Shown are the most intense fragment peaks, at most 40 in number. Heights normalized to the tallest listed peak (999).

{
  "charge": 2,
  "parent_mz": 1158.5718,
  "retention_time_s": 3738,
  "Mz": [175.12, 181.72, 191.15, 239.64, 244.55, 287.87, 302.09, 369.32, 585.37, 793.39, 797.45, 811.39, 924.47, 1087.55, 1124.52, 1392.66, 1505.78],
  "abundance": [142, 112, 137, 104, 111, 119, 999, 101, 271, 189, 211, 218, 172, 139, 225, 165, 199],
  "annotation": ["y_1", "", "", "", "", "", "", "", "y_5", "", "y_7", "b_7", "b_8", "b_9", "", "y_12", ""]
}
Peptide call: DKEHSTIIYESSEPDTPLVR, probability 90%
Molecular formula: C100H158N26O37
Calculated monoisotopic mass: 2315.1281 Da
Share of listed intensity explained: 36%
Backbone bonds with an ion: 6 of 19
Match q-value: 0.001

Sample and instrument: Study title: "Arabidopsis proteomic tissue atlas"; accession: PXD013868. The biological source of the sample is Arabidopsis thaliana. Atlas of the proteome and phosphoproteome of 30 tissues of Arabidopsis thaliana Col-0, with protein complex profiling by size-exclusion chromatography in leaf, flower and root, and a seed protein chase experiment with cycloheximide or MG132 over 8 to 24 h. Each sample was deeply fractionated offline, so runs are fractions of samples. The protease used was trypsin. The fragmentation method was HCD, and the measurements were made on Q Exactive HF.